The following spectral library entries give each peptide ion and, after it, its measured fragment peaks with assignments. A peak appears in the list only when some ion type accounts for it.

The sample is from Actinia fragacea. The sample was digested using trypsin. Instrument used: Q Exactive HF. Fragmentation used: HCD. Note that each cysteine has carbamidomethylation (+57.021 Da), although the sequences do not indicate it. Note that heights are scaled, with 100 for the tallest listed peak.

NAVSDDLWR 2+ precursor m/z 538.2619
peak 791.365 / 100 (y6)
peak 158.092 / 60 (a2)
peak 890.432 / 57 (y7)
peak 186.087 / 43 (b2)
peak 175.118 / 40 (y1)
peak 589.306 / 28 (y4)
peak 285.154 / 25 (b3)
peak 474.280 / 19 (y3)
peak 704.333 / 13 (y5)
Estimated probability: 99%